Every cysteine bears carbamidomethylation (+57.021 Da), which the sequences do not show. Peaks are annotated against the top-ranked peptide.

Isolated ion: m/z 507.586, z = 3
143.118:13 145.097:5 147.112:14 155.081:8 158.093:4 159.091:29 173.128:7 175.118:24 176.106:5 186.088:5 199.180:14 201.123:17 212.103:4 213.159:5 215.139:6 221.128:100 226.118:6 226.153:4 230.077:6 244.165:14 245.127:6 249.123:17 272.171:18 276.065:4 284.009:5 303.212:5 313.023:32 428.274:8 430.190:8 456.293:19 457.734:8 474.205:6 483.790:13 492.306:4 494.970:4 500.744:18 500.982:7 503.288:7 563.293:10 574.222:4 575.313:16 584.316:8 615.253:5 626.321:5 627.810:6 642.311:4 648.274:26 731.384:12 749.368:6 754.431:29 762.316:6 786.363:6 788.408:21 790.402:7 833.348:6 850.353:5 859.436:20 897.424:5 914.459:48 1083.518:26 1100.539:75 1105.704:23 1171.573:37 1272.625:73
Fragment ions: 147.112 is y1 +K | 303.212 is y2 +R | 754.431 is y6 | 914.459 is y7 +C | 457.734 is y7^2 | 1100.539 is y8 +W | 1171.573 is y9 +A | 1272.625 is y10 +T | 249.123 is b2 +TF | 897.424 is y7-17 | 1083.518 is y8-17 | 627.810 is y10-18^2 | 221.128 is a2 | 159.091 is Imm-W
Leading candidate: TFTAWCNSHLRK (0.99)
Mods: only the fixed ones | Calculated mass: 1519.7354 Da | Share of listed intensity explained: 49% | Precursor neutral mass: 1519.736 Da | Residues the ladder does not order: T1-F2, N7-L10

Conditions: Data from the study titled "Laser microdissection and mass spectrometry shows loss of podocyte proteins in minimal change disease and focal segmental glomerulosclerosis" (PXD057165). The analysed material came from Homo sapiens. Sample conditions: material: kidney glomeruli (laser-microdissected, FFPE biopsy); clinical group: control (time zero kidney transplant). The sample was digested using trypsin. Instrument for these spectra: Q Exactive.